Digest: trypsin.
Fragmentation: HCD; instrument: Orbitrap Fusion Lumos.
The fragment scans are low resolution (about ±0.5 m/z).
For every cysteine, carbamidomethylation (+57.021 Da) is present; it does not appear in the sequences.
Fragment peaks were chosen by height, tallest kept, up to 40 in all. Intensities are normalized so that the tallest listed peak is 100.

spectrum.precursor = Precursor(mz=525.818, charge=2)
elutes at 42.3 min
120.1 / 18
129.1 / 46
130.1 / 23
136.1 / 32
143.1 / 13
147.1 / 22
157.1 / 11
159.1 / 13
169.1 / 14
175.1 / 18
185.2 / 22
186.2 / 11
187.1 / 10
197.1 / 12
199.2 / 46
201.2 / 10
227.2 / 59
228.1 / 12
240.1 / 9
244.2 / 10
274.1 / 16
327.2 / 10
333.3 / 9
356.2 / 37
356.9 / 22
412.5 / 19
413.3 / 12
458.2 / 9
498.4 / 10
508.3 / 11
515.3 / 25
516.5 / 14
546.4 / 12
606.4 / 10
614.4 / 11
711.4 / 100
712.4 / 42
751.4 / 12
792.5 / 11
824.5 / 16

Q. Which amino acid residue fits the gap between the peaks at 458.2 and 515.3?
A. The gap equals 57.1 and corresponds to glycine (G), which has a residue mass of 57.0.

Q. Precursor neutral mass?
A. (m/z − 1.00728) × 2 = 1049.621 Da.

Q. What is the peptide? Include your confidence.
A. LIIPVGPEGR 0.99

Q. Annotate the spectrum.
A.
711.4 → y7
227.2 → b2
199.2 → a2
712.4 → y7 isotope
356.2 → y7 2+
515.3 → y5
175.1 → y1
824.5 → y8
614.4 → y6
157.1 → y1-H2O
458.2 → y4

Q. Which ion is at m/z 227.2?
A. m/z 227.2 is due to b2, that is, the first 2 residues (LI), charge 1+.

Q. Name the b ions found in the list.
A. b2.

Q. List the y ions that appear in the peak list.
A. y1, y4, y5, y6, y7 and y8.

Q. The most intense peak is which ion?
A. m/z 711.4 is y7: the last 7 residues (PVGPEGR), charge 1+.